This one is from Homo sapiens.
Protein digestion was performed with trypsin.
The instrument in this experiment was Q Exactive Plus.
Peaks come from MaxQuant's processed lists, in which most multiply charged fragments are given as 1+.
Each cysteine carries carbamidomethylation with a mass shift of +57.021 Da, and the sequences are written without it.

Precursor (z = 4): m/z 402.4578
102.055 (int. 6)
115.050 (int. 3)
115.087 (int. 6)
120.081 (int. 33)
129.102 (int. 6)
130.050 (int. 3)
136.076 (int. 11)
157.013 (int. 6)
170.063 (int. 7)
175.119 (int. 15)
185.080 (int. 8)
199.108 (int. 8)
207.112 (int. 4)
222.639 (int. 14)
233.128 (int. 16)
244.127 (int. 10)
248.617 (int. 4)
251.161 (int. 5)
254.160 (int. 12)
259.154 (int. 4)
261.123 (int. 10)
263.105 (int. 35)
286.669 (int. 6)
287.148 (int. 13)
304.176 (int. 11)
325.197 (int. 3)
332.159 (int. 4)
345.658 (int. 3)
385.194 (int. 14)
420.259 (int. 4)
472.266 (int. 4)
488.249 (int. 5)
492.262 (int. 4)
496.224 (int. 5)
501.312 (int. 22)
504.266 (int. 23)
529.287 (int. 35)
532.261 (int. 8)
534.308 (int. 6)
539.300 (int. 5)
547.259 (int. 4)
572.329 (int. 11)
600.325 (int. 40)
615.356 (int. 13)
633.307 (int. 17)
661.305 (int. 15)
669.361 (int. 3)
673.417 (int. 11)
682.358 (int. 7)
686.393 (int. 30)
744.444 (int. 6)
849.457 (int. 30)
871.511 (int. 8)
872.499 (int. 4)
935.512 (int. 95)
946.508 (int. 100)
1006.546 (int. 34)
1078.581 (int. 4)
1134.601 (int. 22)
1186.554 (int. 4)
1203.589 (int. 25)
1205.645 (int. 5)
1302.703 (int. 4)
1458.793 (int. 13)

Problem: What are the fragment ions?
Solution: 175.119 = y1+ +R | 501.312 = y4+ +PTK | 251.161 = y4++ | 615.356 = y5+ +N | 686.393 = y6+ +A | 849.457 = y7+ +Y | 946.508 = y8+ +P | 115.050 = b2+ +GG | 385.194 = b4+ +NR | 532.261 = b5+ +F | 661.305 = b6+ +E | 669.361 = y6-NH3+ | 504.266 = a5+ | 633.307 = a6+ | 332.159 = internal-PYA | 547.259 = internal-NRFE | 102.055 = imm(E) | 120.081 = imm(F) | 136.076 = imm(Y)

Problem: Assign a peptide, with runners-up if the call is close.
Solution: GGNRFEPYANPTKR [confident, 99%]

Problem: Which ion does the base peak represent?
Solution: The peak at m/z 946.508 is the ion y8+, which here means the last 8 residues (PYANPTKR), charge 1+.

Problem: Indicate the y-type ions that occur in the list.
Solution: y1, y4, y5, y6, y7 and y8.

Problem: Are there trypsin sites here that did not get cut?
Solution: 2 altogether: after R4 and K13.